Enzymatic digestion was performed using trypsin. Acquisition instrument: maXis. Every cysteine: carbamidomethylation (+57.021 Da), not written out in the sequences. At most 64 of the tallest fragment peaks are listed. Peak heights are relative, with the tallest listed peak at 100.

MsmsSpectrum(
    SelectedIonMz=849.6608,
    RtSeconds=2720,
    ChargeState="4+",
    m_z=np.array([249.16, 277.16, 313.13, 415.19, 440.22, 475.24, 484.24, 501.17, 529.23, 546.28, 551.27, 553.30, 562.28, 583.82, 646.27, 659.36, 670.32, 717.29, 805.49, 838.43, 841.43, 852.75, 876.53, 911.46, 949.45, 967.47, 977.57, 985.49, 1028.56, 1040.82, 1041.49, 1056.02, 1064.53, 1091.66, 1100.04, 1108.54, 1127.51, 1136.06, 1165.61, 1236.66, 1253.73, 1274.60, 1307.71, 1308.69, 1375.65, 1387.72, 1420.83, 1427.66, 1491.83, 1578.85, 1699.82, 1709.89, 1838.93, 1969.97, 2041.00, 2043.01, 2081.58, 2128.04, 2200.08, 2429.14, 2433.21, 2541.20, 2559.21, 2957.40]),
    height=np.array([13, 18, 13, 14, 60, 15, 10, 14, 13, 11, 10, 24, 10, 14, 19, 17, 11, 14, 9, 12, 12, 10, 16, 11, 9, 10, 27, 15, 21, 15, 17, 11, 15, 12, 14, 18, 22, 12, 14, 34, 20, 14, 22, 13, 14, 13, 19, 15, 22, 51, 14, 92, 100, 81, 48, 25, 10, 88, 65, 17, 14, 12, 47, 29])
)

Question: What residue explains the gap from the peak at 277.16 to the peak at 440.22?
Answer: The observed gap, 163.06, agrees with the residue mass of tyrosine (Y), 163.06.

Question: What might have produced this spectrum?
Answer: LYYLNGIECAASAMEMSAIAAHNAALLAYHR (prob. 0.99)

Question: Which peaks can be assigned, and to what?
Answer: 475.24 [y3], 546.28 [y4], 659.36 [y5], 1028.56 [y9], 1165.61 [y10], 1236.66 [y11], 1307.71 [y12], 1491.83 [y14], 1578.85 [y15], 1709.89 [y16], 1838.93 [y17], 1969.97 [y18], 985.49 [y18²⁺], 2041.00 [y19], 2128.04 [y20], 1064.53 [y20²⁺], 1100.04 [y21²⁺], 2559.21 [y24], 277.16 [b2], 440.22 [b3], 553.30 [b4], 911.46 [y17-NH3²⁺], 1056.02 [y20-NH3²⁺], 2541.20 [y24-H2O], 249.16 [a2]

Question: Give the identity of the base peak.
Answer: m/z: 1838.93 | Ion: y17 | Description: the last 17 residues (EMSAIAAHNAALLAYHR), charge 1+

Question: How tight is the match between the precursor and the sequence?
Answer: With a calculated m/z of 849.6638, the error comes to -3.5 ppm.